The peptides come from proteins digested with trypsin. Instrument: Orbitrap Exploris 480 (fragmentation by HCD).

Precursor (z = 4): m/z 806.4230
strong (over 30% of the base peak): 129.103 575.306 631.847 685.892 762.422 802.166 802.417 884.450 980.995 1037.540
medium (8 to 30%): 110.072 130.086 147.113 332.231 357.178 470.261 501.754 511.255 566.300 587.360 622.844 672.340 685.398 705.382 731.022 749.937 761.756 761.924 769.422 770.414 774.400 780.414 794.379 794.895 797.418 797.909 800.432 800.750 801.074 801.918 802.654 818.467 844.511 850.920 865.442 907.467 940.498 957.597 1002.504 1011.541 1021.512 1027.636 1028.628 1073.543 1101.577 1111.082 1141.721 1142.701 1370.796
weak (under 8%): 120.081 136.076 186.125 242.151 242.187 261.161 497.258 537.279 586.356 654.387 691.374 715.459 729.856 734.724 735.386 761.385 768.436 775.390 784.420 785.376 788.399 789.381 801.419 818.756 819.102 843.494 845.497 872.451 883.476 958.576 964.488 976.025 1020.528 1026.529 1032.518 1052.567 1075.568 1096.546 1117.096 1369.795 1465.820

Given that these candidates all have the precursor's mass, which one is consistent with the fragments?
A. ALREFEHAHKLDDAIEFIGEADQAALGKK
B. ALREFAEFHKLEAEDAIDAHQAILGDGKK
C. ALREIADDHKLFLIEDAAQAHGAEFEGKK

Answer: C

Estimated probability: 0.99
Ions assigned: {"imm H": 110.072, "imm F": 120.081, "y1-H2O": 129.103, "y1-NH3": 130.086, "y1": 147.113, "internal GK": 186.125, "internal KL": 242.187, "internal LF": 261.161, "y3": 332.231, "y9++": 501.754, "b9++": 511.255, "y10++": 537.279, "b10-H2O++": 566.300, "b10++": 575.306, "b11-H2O++": 622.844, "b11++": 631.847, "b6": 654.387, "y13++": 672.340, "b12++": 705.382, "y14++": 729.856, "y20+++": 734.724, "b13++": 761.924, "b13++ iso1": 762.422, "b7": 769.422, "y21+++": 780.414, "y15-H2O++": 785.376, "y15++": 794.379, "p-H2O++++": 801.918, "p-NH3++++": 802.166, "p-NH3++++ iso1": 802.417, "b14++": 818.467, "y22+++": 818.756, "y16++": 850.920, "y8": 865.442, "b24+++": 872.451, "b8": 884.450, "y17++": 907.467, "b16++": 940.498, "b26+++": 964.488, "b17++": 976.025, "y18++": 980.995, "y9": 1002.504, "b18++": 1011.541, "b9": 1021.512, "y19++": 1037.540, "y10": 1073.543, "b19++": 1075.568, "y20++": 1101.577, "b20++": 1111.082}
Likely also present: LQDLLALEKPATAVK/2 at m/z 805.48, with b2 242.151, b3 357.178, b4 470.261, y6 586.356, y8 843.494